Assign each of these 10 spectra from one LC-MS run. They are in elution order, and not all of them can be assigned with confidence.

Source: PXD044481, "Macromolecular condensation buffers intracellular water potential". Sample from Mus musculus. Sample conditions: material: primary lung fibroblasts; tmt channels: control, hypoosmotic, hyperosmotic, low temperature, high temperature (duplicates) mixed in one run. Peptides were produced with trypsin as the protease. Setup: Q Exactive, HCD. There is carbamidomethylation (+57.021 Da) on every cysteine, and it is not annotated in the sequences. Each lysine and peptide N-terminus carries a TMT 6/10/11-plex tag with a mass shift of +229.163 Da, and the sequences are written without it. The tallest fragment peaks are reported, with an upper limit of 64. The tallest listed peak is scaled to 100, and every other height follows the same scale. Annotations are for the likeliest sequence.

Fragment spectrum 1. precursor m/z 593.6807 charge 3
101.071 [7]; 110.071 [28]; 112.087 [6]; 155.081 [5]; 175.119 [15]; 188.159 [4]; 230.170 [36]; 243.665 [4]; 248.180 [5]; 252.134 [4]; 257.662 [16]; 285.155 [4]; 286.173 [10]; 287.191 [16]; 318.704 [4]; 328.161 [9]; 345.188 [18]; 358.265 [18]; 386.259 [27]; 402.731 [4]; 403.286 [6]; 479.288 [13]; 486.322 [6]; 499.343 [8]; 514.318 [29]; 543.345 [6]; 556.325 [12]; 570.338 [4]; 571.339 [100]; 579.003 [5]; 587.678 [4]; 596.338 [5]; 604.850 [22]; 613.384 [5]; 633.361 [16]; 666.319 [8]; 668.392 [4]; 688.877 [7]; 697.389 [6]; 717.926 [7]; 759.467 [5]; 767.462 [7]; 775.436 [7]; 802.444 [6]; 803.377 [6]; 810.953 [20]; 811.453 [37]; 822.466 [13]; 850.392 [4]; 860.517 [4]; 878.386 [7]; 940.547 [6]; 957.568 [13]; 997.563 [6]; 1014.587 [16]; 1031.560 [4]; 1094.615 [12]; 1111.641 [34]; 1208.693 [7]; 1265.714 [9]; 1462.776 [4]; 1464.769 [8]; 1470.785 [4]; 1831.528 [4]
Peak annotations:
101.071,immonium Q
112.087,immonium R-NH3
155.081,GP internal
175.119,y1
230.170,whole tag
252.134,GPP internal
285.155,VQG internal
287.191,b1
328.161,y3-NH3
345.188,y3
358.265,a2
386.259,b2
479.288,y7++
486.322,a3
514.318,b3
543.345,a4
556.325,y9++
571.339,b4
587.678,parent-H2O+++
596.338,y10-NH3++
604.850,y10++
613.384,PTGK internal
633.361,y11++
668.392,b5
688.877,y12-NH3++
697.389,y12++
717.926,b11++
759.467,y5
767.462,PGPTGK internal
822.466,b7
860.517,y6
940.547,y7-NH3
957.568,y7
997.563,y8-NH3
1014.587,y8
1094.615,y9-NH3
1111.641,y9
1208.693,y10
1265.714,y11
Putative IDs:
1. GVQGPPGPTGKP(ox)GR: 75%
2. something unlisted: 25%
Precursor neutral mass: 1778.020 Da

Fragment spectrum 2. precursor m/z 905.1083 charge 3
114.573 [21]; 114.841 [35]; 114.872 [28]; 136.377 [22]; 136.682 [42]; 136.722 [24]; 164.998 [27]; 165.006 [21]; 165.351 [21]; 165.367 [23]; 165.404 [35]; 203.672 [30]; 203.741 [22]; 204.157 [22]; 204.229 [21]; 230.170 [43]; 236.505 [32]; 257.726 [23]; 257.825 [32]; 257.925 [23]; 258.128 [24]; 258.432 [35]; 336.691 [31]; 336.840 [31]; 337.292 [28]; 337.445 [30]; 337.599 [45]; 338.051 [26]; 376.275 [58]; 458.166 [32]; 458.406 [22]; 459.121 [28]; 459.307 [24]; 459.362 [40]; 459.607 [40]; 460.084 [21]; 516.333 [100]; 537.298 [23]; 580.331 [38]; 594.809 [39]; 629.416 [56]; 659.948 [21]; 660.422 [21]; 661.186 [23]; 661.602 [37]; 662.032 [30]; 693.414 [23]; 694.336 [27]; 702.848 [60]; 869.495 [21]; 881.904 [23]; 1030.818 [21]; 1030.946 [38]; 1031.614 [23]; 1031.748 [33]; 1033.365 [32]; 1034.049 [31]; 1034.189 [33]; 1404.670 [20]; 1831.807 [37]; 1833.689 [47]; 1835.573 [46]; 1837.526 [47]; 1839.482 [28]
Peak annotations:
230.170,whole tag
376.275,y1
516.333,y3-CH4SO
537.298,b8++
580.331,y3
594.809,b9++
629.416,y4-CH4SO
693.414,y4
694.336,b11-NH3++
702.848,b11++
881.904,b14++
Putative IDs:
1. RASVSTNQDTDENDQELGM(ox)K as its M+1 isotope: 90%
Explained intensity: 24%; Bonds covered: 7 of 19; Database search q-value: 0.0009; Organism: Mus musculus; Precursor neutral mass: 2712.303 Da (M+1 peak); Order not shown by the fragments: R1-Q8, T10-D11, E12-D14, Q15-E16, G18-M19

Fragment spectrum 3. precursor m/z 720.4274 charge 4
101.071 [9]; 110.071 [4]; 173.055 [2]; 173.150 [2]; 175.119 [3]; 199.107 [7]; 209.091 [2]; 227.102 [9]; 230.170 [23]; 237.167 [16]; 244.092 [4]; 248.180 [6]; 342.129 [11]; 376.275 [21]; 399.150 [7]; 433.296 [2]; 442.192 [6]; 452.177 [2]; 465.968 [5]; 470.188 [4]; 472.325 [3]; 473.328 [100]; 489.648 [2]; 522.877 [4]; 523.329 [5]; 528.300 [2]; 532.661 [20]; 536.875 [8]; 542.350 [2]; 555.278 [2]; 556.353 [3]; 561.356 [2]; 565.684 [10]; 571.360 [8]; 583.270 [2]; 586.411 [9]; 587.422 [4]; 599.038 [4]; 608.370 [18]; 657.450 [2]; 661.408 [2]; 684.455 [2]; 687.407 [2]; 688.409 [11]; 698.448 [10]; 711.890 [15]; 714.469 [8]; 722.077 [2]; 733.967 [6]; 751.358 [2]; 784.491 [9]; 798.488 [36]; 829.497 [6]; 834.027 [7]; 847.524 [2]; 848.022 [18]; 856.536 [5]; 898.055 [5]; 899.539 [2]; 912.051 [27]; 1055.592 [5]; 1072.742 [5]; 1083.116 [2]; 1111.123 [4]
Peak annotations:
101.071,immonium Q
173.055,DG internal
199.107,PE-CO internal
209.091,PE-H2O internal
227.102,PE internal
230.170,whole tag
237.167,y2++
244.092,DGA internal
342.129,PED internal
376.275,y1
399.150,PEDG internal
465.968,b6+++
470.188,QPED internal
473.328,y2
489.648,b7+++
528.300,y8++
532.661,b8+++
536.875,b3++
565.684,b9+++
583.270,PEDGAL internal
586.411,y3
587.422,b1
608.370,b10+++
657.450,y4
698.448,b6++
714.469,y5
722.077,b13+++
733.967,b7++
798.488,b8++
829.497,y6
848.022,b9++
912.051,b10++
1055.592,y8
1072.742,b3
1111.123,b14++
Putative IDs:
1. KQKPPEAEVQPEDGALPK as its M+1 isotope: 99%
Explained intensity: 78%; Bonds covered: 13 of 17; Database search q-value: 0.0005; Organism: Mus musculus; Precursor neutral mass: 2877.680 Da (M+1 peak); Order not shown by the fragments: Q2-K3, P4-E6, P11-E12

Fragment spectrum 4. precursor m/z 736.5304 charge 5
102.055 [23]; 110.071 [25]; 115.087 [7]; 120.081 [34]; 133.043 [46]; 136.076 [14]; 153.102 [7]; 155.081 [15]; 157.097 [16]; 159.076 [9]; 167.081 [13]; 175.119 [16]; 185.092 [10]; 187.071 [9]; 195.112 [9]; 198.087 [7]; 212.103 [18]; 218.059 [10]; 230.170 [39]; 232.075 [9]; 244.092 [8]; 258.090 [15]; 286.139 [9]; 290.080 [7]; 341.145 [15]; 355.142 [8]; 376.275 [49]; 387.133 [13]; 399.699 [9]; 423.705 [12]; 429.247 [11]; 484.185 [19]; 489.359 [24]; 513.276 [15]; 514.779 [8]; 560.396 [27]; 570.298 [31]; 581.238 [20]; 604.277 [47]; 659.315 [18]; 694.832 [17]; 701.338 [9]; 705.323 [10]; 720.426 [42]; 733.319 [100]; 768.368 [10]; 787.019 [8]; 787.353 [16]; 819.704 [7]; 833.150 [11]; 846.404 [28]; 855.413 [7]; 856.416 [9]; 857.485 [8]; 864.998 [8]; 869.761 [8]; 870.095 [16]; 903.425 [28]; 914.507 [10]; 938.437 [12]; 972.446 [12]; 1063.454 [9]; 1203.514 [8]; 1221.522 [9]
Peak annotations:
102.055,immonium E
110.071,immonium H
120.081,immonium F
133.043,immonium C(cam)
157.097,SP-CO internal
159.076,AS internal
167.081,SP-H2O internal
185.092,SP internal
195.112,PP internal
212.103,PN internal
218.059,GC internal
230.170,whole tag
232.075,CA internal
244.092,NE internal
258.090,PC internal
290.080,CE internal
341.145,EPN internal
355.142,PPC internal
376.275,y1
387.133,PCE internal
429.247,y5++
484.185,PPCE internal
489.359,y2
514.779,y7++
560.396,y3
570.298,y8-H2O++
581.238,PPPCE internal
604.277,b4
659.315,y9++
694.832,y10++
705.323,a5
720.426,y4
733.319,b5
768.368,y11++
787.019,y18+++
787.353,y18+++ iso1
846.404,b6
857.485,y5
903.425,b7
914.507,y6
938.437,y14++
1063.454,b8
1203.514,b10-H2O
1221.522,b10
Putative IDs:
1. DGSDELGCASPPPCEPNEFACENGHCALK as its M+2 isotope: 99%
Explained intensity: 81%; Bonds covered: 18 of 28; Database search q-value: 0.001; Organism: Mus musculus; Precursor neutral mass: 3677.616 Da (M+2 peak); Order not shown by the fragments: D1-D4, A9-S10, P12-E15, P16-E18, C21-E22

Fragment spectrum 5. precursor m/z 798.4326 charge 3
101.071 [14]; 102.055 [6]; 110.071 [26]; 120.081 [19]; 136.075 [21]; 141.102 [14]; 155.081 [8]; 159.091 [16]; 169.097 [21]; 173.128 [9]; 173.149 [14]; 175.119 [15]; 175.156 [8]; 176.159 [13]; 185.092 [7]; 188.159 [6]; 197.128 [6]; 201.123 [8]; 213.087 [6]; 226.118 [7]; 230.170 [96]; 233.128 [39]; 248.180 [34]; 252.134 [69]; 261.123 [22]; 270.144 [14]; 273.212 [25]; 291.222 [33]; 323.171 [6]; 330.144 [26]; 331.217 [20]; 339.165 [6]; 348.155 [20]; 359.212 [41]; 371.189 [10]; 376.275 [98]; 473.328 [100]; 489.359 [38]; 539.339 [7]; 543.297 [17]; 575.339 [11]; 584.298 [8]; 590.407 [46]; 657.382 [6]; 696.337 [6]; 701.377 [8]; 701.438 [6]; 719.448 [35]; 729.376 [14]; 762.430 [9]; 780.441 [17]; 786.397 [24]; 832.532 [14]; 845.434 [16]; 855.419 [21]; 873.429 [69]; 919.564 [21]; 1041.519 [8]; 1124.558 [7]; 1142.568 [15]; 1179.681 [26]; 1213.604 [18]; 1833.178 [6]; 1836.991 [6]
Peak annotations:
102.055,immonium E
136.075,immonium Y
141.102,PA-CO internal
159.091,immonium W
169.097,PA internal
173.128,SL-CO internal
185.092,PS internal
201.123,SL internal
230.170,whole tag
233.128,PY-CO internal
252.134,PAT-H2O internal
261.123,PY internal
270.144,PAT internal
330.144,PYS-H2O internal
331.217,a1
348.155,PYS internal
359.212,b1
376.275,y1
489.359,y2
543.297,b3
590.407,y3
701.377,a4
701.438,y4-H2O
719.448,y4
729.376,b4
786.397,b5
832.532,y5
845.434,a6
855.419,b6-H2O
873.429,b6
919.564,y6
1041.519,b8
1124.558,b9-H2O
1142.568,b9
1179.681,y8
1213.604,b10
Putative IDs:
1. EPSWGSPATAPYSLETLK as its M+1 isotope: 99%
Explained intensity: 69%; Bonds covered: 14 of 17; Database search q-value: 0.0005; Organism: Mus musculus; Precursor neutral mass: 2392.276 Da (M+1 peak); Order not shown by the fragments: P2-S3, P7-A8, P11-Y12

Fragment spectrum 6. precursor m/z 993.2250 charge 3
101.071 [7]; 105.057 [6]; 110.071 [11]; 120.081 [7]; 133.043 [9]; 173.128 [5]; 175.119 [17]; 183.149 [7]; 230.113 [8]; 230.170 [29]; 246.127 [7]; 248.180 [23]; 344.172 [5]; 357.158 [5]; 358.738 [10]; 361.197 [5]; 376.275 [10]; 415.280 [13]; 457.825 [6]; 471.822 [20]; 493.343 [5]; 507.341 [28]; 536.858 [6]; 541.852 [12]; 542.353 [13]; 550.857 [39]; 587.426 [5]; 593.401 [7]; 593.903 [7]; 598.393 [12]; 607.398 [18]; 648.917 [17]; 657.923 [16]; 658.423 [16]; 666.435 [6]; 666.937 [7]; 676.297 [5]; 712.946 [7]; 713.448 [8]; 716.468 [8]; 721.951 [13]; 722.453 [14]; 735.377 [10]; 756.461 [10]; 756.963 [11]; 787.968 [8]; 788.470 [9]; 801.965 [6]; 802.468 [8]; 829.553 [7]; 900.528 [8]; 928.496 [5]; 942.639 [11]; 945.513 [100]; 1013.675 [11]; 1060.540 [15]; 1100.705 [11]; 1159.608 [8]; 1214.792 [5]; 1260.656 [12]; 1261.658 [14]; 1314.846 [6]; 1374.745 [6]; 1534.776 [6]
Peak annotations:
101.071,immonium Q
133.043,immonium C(cam)
175.119,y1
230.113,TQ internal
230.170,whole tag
344.172,y2-NH3
358.738,b2++
361.197,y2
415.280,b3++
471.822,b4++
507.341,b5++
541.852,b6-H2O++
542.353,b6-H2O++ iso1
550.857,b6++
587.426,b1
598.393,b7-H2O++
607.398,b7++
648.917,b8-H2O++
657.923,b8++
658.423,b8++ iso1
712.946,b9-H2O++
713.448,b9-H2O++ iso1
716.468,b2
721.951,b9++
722.453,b9++ iso1
735.377,y6
801.965,b10++
802.468,b10++ iso1
829.553,b3
942.639,b4
945.513,y8
1013.675,b5
1060.540,y9
1100.705,b6
1159.608,y10
1260.656,y11
1261.658,y11 iso1
1314.846,b8
Putative IDs:
1. KELLASLTQCLTVDPLSTSVWR as its M+2 isotope: 99%
Explained intensity: 74%; Bonds covered: 17 of 21; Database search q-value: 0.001; Organism: Mus musculus; Precursor neutral mass: 2976.653 Da (M+2 peak); Order not shown by the fragments: P15-L16, S17-V20

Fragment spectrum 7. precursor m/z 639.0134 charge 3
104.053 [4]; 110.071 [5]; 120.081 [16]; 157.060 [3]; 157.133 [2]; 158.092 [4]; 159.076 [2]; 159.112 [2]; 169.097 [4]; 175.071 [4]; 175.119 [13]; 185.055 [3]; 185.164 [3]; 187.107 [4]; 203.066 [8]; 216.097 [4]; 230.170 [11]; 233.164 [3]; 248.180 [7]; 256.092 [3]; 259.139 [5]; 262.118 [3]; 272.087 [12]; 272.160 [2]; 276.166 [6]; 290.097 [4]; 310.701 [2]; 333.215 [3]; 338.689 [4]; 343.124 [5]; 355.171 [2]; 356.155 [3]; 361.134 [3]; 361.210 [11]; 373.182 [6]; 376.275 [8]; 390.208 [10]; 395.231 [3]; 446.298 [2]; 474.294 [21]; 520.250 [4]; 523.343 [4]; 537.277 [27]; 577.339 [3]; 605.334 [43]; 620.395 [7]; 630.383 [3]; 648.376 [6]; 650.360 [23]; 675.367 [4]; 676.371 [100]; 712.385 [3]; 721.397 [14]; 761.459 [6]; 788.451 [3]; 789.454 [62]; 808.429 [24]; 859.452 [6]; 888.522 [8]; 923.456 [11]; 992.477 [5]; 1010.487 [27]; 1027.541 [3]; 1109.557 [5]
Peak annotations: no ion series assigned
Putative IDs: none found
Precursor neutral mass: 1914.018 Da

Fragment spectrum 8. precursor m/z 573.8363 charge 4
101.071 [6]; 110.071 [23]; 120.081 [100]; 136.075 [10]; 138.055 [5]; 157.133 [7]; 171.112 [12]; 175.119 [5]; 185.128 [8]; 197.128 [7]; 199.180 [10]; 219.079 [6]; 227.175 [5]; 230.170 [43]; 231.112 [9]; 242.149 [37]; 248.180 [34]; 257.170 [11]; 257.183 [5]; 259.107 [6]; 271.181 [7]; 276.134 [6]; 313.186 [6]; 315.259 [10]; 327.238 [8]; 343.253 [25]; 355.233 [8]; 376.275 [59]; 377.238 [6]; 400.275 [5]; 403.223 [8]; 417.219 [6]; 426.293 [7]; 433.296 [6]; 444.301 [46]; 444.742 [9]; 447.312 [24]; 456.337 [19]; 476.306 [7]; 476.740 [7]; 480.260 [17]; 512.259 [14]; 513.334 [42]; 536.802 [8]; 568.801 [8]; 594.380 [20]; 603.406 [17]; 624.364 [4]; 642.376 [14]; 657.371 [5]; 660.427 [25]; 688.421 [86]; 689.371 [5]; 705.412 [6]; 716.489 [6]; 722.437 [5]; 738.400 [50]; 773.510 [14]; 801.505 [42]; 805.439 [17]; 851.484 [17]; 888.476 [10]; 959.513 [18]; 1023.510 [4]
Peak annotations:
110.071,immonium H
120.081,immonium F
136.075,immonium Y
157.133,AL-CO internal
171.112,LG internal
185.128,AL internal
199.180,IL-CO internal
219.079,AM(ox) internal
227.175,IL internal
230.170,whole tag
242.149,LGA internal
257.170,y2++
315.259,a1
343.253,b1
355.233,ILGA internal
376.275,y1
403.223,y4++
426.293,b2-H2O
444.301,b2
444.742,y5-CH4SO++
476.740,y5++
480.260,y6-CH4SO++
512.259,y6++
513.334,y2
536.802,y7-CH4SO++
568.801,y7++
624.364,y3-H2O
642.376,y3
657.371,y10-CH4SO++
660.427,a4
688.421,b4
689.371,y10++
773.510,a5
801.505,b5
805.439,y4
888.476,y5-CH4SO
959.513,y6-CH4SO
1023.510,y6
Putative IDs:
1. LTPFILGALIAM(ox)YEHK as its M+1 isotope: 99%
Explained intensity: 72%; Bonds covered: 12 of 15; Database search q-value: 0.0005; Organism: Mus musculus; Precursor neutral mass: 2291.316 Da (M+1 peak); Order not shown by the fragments: P3-F4, G7-L9

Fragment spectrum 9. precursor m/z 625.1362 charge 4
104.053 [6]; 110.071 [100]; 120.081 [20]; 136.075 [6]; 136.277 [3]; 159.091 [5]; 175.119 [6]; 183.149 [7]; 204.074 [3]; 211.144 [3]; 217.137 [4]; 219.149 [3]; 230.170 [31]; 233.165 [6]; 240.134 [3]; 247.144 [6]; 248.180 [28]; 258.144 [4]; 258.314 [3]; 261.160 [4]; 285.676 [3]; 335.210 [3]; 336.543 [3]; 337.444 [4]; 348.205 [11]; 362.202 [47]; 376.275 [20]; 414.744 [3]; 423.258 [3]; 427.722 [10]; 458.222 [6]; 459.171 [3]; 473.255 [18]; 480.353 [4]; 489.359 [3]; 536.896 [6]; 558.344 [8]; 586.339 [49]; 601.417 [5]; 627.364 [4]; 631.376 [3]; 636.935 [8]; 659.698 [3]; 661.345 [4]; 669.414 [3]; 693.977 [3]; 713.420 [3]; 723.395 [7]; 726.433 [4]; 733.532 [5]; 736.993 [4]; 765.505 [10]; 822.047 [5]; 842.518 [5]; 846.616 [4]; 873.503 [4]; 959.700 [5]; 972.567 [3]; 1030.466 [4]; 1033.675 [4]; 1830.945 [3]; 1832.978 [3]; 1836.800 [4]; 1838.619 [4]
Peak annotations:
104.053,immonium M
110.071,immonium H
230.170,whole tag
240.134,IGS-H2O internal
258.144,IGS internal
362.202,b5++
376.275,y1
427.722,b6++
473.255,b3
480.353,y4++
536.896,y5++
558.344,a4
586.339,b4
601.417,y6++
636.935,y7++
723.395,b5
733.532,y2
736.993,y9++
765.505,y10++
822.047,y11++
846.616,y3
959.700,y4
Putative IDs:
1. DGALHMIGSLAEILLKK as its M+1 isotope: 99%
Explained intensity: 63%; Bonds covered: 13 of 16; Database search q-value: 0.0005; Organism: Mus musculus; Precursor neutral mass: 2496.516 Da (M+1 peak); Order not shown by the fragments: D1-A3, S9-L10

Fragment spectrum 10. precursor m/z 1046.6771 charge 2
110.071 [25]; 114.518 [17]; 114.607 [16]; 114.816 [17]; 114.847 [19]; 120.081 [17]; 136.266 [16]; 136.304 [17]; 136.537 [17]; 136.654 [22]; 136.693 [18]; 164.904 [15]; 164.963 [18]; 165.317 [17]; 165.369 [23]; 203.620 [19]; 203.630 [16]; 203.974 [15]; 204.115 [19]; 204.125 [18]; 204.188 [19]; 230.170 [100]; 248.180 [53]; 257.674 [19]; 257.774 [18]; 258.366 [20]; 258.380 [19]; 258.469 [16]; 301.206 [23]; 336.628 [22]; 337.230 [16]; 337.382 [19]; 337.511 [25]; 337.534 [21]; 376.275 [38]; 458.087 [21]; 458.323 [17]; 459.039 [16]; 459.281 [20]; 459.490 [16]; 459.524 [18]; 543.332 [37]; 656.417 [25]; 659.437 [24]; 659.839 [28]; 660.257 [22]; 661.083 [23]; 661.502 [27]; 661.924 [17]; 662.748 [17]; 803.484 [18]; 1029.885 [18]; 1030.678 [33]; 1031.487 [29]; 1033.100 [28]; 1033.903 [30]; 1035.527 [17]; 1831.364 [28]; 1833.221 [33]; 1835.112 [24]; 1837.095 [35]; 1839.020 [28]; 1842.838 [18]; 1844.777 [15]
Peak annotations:
120.081,immonium F
230.170,whole tag
301.206,b1
376.275,y1
543.332,b3
656.417,b4
803.484,b5
Putative IDs:
1. ALELFLESLLKK as its M+1 isotope: 70%
2. something unlisted: 30%
Precursor neutral mass: 2091.340 Da (M+1 peak)